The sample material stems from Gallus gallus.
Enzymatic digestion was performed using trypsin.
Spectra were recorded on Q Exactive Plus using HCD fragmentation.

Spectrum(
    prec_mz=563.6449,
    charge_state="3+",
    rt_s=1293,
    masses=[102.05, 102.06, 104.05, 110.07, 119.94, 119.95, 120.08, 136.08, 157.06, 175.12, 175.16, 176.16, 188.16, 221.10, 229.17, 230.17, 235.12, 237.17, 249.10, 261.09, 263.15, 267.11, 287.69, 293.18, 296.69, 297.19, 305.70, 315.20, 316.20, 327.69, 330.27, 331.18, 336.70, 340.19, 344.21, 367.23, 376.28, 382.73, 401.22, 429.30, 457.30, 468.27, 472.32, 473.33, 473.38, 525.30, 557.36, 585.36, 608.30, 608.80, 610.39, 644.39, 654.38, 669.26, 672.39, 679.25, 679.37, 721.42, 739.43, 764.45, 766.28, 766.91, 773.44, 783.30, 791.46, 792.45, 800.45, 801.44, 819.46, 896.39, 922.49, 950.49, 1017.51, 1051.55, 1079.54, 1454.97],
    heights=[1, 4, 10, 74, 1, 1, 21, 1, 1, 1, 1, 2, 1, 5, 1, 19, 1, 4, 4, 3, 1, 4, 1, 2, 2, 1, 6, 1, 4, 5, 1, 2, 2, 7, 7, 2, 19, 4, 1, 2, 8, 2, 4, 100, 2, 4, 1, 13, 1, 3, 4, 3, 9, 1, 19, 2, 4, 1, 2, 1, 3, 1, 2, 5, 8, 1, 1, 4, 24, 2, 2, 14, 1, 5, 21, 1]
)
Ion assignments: 102.06 = imm(E); 104.05 = imm(M); 110.07 = imm(H); 120.08 = imm(F); 230.17 = intact tag; 235.12 = HP internal; 237.17 = y2^2+; 249.10 = EH-H2O internal; 261.09 = ME internal; 267.11 = EH internal; 305.70 = y3^2+; 344.21 = b1; 376.28 = y1; 429.30 = a2; 457.30 = b2; 473.33 = y2; 557.36 = a3; 585.36 = b3; 608.30 = y8-NH3^2+; 608.80 = b8^2+; 610.39 = y3; 644.39 = a4; 654.38 = b4-H2O; 672.39 = b4; 721.42 = y4-H2O; 739.43 = y4; 791.46 = a5; 801.44 = b5-H2O; 819.46 = b5; 950.49 = b6; 1079.54 = b7
Sequence: (tmt)-NLQSFMEHPK(tmt)
How sure: secure, 99%
Chemical formula: C70[13C]8H123N17[15N]2O20S
Calculated mass: 1687.9122 Da
Precursor mass error: +0.4 ppm
Protein match: Ubiquitin protein ligase E3 component n-recognin 4 (UBR4, A0A8V0ZKZ2)
Position in protein: 5007-5016
Protein's organism: Gallus gallus
Observed mass: 1687.913 Da
Stretches of unproven order: none